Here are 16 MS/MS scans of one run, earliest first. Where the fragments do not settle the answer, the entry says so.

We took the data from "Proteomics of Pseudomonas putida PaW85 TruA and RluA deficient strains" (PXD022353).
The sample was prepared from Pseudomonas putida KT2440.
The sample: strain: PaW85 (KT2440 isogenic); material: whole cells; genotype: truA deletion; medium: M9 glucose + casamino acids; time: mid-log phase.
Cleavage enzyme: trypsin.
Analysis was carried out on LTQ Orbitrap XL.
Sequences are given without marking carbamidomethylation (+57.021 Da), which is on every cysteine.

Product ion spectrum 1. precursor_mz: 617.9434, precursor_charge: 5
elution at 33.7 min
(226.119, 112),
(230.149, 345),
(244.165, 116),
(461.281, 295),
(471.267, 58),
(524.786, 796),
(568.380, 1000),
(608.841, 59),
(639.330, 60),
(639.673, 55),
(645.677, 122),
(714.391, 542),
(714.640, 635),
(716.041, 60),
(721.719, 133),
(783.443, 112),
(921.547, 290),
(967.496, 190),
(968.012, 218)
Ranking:
#1 TKPEQEKPAKTAEAGKPAQATPQQPVKPK selected as M+2 (confidence 60%)
Fragment matches: [(226.119, "int. PQ"), (230.149, "b2"), (244.165, "y2"), (461.281, "y8 2+"), (568.380, "y5"), (721.719, "b21 3+"), (921.547, "y8")]

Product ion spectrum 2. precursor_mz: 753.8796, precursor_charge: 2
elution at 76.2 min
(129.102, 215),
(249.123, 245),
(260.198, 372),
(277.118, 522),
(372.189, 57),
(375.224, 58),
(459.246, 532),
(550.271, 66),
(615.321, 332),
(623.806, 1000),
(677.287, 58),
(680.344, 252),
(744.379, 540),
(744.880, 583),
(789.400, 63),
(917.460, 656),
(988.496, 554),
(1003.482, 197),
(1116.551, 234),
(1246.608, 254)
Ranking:
#1 EFLQAGASKDHFR selected as M+1 (confidence 99%)
Fragment matches: [(249.123, "a2"), (277.118, "b2"), (372.189, "b3-H2O"), (459.246, "y3"), (550.271, "y10-NH3 2+"), (615.321, "y11 2+"), (680.344, "y12-NH3 2+"), (744.379, "parent-H2O 2+"), (744.880, "parent-H2O 2+ M+1"), (789.400, "y6"), (917.460, "y8"), (988.496, "y9"), (1116.551, "y10")]

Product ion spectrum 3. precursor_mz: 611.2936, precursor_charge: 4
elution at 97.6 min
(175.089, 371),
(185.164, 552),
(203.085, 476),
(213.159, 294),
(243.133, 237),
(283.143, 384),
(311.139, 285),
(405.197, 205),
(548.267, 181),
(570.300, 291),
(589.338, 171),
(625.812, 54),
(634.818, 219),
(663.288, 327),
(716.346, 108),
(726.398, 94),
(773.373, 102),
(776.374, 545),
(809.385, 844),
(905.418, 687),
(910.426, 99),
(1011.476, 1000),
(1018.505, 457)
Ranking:
#1 FYISQEQNYENGELHGTQKR selected as M+1 (confidence 90%)
Fragment matches: [(283.143, "a2"), (311.139, "b2"), (570.300, "y10 2+"), (589.338, "y5"), (625.812, "y11-H2O 2+"), (634.818, "y11 2+"), (716.346, "y12 2+"), (726.398, "y6"), (773.373, "y13 2+")]

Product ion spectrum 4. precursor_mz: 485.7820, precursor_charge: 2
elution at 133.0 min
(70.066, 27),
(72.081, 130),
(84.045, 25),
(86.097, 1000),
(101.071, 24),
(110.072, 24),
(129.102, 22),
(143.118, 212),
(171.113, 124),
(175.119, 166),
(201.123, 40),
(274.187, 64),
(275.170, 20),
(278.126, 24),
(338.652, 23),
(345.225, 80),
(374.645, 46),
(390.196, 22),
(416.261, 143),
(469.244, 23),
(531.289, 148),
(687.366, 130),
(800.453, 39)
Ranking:
#1 GLLSLPN[Deamidated]GAK (confidence 75%)
Fragment matches: [(70.066, "imm(P)"), (86.097, "imm(L/I)"), (129.102, "y1-H2O"), (143.118, "a2"), (171.113, "b2"), (201.123, "y2-NH3"), (275.170, "y3"), (390.196, "y4"), (687.366, "y7"), (800.453, "y8")]

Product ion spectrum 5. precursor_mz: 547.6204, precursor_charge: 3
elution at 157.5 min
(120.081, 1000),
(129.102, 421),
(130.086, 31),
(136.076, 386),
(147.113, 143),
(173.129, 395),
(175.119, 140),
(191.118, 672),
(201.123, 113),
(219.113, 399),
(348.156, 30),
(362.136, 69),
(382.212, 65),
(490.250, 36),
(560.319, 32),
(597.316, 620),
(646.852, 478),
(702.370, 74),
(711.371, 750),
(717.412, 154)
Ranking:
#1 AFEVTLSEGVRFER selected as M+1 (confidence 90%)
Fragment matches: [(120.081, "imm(F)"), (173.129, "int. VT-CO"), (175.119, "y1"), (191.118, "a2"), (201.123, "int. VT"), (219.113, "b2"), (348.156, "b3"), (382.212, "y6 2+"), (490.250, "y8 2+"), (597.316, "y10 2+"), (646.852, "y11 2+"), (702.370, "y12-H2O 2+"), (711.371, "y12 2+")]

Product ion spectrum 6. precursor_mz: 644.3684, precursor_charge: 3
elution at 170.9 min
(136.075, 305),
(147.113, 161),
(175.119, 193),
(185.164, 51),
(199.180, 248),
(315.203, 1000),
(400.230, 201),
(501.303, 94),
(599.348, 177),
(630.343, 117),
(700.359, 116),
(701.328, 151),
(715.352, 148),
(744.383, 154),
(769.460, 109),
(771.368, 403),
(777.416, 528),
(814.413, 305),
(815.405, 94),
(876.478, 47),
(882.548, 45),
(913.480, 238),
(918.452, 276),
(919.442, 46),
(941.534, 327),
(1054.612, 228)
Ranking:
#1 ILSKLEAGELVFESVPAK selected as M+1 (confidence 90%)
Fragment matches: [(147.113, "y1"), (199.180, "a2"), (315.203, "y3"), (501.303, "y5"), (630.343, "y6"), (777.416, "y7"), (876.478, "y8"), (941.534, "b9"), (1054.612, "b10")]

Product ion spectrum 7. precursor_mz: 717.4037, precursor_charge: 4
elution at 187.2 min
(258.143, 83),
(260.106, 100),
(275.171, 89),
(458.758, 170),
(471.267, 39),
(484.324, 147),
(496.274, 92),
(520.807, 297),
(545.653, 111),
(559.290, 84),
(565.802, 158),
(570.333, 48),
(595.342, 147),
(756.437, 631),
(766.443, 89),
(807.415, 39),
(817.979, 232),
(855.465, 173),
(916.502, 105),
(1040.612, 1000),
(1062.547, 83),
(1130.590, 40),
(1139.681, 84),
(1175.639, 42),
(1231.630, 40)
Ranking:
#1 KYVHIGFAVDTPDGLLVPVIKNVDQK selected as M+1 (confidence 90%)
Fragment matches: [(258.143, "y2-NH3"), (275.171, "y2"), (458.758, "b8 2+"), (496.274, "int. PDGLL"), (520.807, "y9 2+"), (545.653, "y15 3+"), (565.802, "b10 2+"), (570.333, "y10 2+"), (595.342, "int. PDGLLV"), (807.415, "b15 2+"), (817.979, "y15 2+"), (855.465, "b16-NH3 2+"), (916.502, "b8"), (1040.612, "y9"), (1130.590, "b10"), (1139.681, "y10"), (1231.630, "b11")]

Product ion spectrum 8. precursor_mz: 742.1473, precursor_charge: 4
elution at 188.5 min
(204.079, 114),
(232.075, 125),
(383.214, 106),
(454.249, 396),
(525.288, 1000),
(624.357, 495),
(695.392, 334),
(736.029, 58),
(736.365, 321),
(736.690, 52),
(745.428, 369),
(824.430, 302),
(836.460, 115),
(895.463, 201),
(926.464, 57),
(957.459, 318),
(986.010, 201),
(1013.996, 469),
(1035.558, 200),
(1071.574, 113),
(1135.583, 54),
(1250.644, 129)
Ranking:
#1 IGLYDAFLIKENHIAASGGVAEAVAAAHR selected as M+1 (confidence 90%)
Fragment matches: [(383.214, "y3"), (454.249, "y4"), (525.288, "y5"), (624.357, "y6"), (695.392, "y7"), (824.430, "y8"), (895.463, "y9"), (986.010, "b19 2+"), (1035.558, "b20 2+"), (1135.583, "b22 2+"), (1250.644, "y25-H2O 2+")]

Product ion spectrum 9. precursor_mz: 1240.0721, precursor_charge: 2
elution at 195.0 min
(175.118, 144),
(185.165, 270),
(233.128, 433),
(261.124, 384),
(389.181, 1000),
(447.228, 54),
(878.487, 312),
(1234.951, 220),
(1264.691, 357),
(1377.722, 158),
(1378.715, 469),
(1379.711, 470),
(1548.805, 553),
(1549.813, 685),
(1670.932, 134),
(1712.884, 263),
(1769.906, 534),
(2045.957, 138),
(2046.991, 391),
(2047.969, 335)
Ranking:
#1 VSGDGDYAYGIDGGGTVYLANSVAR selected as M+2 (confidence 60%)
#2 SADGKHHSPENAHSYSENLKDR (confidence 10%)
Different peptides fit this precursor.
Fragment matches, taking the likeliest candidate: [(175.118, "y1"), (1379.711, "y14"), (1549.813, "y16"), (1712.884, "y17")]

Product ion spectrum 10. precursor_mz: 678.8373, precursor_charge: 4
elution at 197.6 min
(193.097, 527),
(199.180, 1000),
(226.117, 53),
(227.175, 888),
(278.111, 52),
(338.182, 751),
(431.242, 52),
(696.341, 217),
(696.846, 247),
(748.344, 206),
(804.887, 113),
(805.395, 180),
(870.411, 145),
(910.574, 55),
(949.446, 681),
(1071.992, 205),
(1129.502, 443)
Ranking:
#1 ILILDGGMGTMIQSYRLEEHDYR selected as M+2 (confidence 90%)
Fragment matches: [(199.180, "a2"), (227.175, "b2"), (338.182, "y2"), (748.344, "y11 2+"), (804.887, "y12 2+"), (805.395, "y12 2+ M+1"), (870.411, "y13 2+"), (949.446, "y15 2+"), (1071.992, "y18 2+"), (1129.502, "y19 2+")]

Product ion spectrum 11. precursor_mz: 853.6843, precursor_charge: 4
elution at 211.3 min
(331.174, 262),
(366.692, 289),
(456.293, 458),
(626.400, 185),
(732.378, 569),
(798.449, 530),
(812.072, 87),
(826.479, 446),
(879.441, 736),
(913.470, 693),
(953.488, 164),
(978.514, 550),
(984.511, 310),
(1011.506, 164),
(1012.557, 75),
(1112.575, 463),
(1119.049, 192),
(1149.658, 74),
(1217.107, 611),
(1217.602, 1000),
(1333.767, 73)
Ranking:
#1 HGAPLQGAFVPVSEN[Deamidated]GALLDTDAHWPLQLAER selected as M+1 (confidence 90%)
Fragment matches: [(331.174, "b7 2+"), (366.692, "b8 2+"), (732.378, "b8"), (826.479, "y7"), (879.441, "b9"), (953.488, "y17 2+"), (978.514, "b10"), (1012.557, "y8"), (1119.049, "y20 2+"), (1217.107, "y22 2+"), (1217.602, "y22 2+ M+1")]

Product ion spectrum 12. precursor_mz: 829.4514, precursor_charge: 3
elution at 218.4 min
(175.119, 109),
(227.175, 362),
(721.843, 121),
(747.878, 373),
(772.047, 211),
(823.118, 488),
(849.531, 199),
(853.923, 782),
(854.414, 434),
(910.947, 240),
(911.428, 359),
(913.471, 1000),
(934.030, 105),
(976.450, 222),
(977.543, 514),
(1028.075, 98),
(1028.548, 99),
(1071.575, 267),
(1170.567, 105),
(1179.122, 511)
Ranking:
#1 KGSASTSASGPEAIRETVAAALAIAR selected as M+1 (confidence 90%)
Fragment matches: [(175.119, "y1"), (823.118, "parent-H2O 3+"), (934.030, "y19 2+"), (977.543, "y20 2+"), (1028.075, "y21 2+"), (1028.548, "b22 2+"), (1071.575, "y22 2+"), (1179.122, "y25 2+")]

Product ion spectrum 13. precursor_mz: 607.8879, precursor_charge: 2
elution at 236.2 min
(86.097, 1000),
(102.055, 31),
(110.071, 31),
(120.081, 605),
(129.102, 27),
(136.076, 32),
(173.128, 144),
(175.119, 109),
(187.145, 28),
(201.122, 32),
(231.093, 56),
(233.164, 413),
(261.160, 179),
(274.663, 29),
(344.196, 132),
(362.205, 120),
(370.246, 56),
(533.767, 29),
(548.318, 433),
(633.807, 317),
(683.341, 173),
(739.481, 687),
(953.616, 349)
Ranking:
#1 FITLPLLQLR selected as M+1 (confidence 70%)
Fragment matches: [(86.097, "imm(L/I)"), (120.081, "imm(F)"), (175.119, "y1"), (233.164, "a2"), (261.160, "b2"), (344.196, "b3-H2O"), (362.205, "b3"), (370.246, "y6 2+"), (739.481, "y6"), (953.616, "y8")]

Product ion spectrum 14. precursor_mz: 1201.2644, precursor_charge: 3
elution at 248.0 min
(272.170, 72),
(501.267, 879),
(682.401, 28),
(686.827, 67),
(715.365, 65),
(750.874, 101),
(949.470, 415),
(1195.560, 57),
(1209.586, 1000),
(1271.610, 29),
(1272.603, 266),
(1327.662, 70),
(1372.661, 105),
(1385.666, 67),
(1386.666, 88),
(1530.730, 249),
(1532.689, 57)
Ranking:
#1 ILPQMVEADSGM[Oxidation]IINIGSIAGTYPYPGGNVYGASK selected as M+2 (confidence 40%)
#2 ILPQM[Oxidation]VEADSGMIINIGSIAGTYPYPGGNVYGASK selected as M+2 (confidence 20%)
Same sequence; the site is what is uncertain.
Fragment matches, taking the likeliest candidate: [(682.401, "b6"), (686.827, "y13 2+"), (949.470, "y10"), (1209.586, "y12"), (1372.661, "y13"), (1386.666, "y28-NH3 2+"), (1530.730, "y15")]

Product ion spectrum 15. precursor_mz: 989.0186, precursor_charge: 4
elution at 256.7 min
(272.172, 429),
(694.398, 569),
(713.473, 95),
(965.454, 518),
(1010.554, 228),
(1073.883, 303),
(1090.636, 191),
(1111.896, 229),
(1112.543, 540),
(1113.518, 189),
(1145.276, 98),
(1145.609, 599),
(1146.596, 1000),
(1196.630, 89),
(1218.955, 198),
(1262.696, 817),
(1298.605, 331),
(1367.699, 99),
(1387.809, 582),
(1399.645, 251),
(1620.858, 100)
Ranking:
#1 LAIGYTLDELQNDITGGRTPASFEPSIDYVVTKLPR selected as M+3 (confidence 45%)
#2 LAIGYTLDELQN[Deamidated]DITGGRTPASFEPSIDYVVTKLPR selected as M+2 (confidence 15%)
The 1 Da shift has two readings: isotope or deamidation.
Fragment matches, taking the likeliest candidate: [(272.172, "y2"), (694.398, "y12 2+"), (713.473, "y6"), (1010.554, "y18 2+"), (1090.636, "y9"), (1145.609, "y21 2+"), (1387.809, "y12")]

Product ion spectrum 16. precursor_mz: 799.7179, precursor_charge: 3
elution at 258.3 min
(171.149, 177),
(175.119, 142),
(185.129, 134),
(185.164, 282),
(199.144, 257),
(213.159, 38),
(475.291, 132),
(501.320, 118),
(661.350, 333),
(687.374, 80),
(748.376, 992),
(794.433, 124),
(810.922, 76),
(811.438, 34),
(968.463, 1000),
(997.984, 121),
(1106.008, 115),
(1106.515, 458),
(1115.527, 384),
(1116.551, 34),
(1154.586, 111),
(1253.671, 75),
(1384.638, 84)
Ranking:
#1 VVLYVWYDNEFGYSCQVVR selected as M+1 (confidence 90%)
Fragment matches: [(171.149, "a2"), (175.119, "y1"), (185.164, "int. VL-CO"), (199.144, "b2"), (213.159, "int. VL"), (475.291, "b4"), (501.320, "y4"), (661.350, "y5"), (748.376, "y6"), (968.463, "y8"), (1115.527, "y9")]